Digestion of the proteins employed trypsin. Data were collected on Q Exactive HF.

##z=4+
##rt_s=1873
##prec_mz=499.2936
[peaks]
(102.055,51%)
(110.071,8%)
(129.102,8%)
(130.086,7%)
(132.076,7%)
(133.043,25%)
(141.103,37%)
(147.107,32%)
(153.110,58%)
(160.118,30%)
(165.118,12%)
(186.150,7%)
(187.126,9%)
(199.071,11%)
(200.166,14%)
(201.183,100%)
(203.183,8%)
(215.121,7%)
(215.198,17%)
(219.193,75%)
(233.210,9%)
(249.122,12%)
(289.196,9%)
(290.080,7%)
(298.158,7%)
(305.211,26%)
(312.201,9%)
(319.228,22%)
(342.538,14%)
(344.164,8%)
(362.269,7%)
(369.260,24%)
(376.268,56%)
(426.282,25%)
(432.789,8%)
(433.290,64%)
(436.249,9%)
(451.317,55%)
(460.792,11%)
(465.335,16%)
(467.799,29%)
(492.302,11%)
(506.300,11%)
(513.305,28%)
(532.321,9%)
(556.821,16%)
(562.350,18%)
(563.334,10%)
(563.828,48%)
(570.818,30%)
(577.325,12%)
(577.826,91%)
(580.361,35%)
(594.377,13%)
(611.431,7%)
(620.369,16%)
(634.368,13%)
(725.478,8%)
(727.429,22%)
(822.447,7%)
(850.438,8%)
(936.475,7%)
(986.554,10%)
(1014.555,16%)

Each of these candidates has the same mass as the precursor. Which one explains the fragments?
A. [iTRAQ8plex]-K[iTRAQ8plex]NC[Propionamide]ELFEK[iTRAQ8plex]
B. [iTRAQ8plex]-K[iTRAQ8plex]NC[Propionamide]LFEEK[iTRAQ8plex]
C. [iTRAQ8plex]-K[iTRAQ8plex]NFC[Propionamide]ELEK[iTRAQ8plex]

A; [iTRAQ8plex]-K[iTRAQ8plex]NC[Propionamide]ELFEK[iTRAQ8plex]. How many b and y ions does each candidate match? 8 for A, 5 for B and 4 for C.

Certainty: 90%
Fragment assignments:
| m/z | ion |
|---|---|
| 451.317 | y1 |
| 580.361 | y2 |
| 727.429 | y3 |
| 369.260 | b1++ |
| 426.282 | b2++ |
| 513.305 | b3++ |
| 577.826 | b4++ |
| 634.368 | b5++ |
| 562.350 | y2-H2O |
| 563.334 | y2-NH3 |
| 102.055 | immonium E |
| 305.211 | whole tag |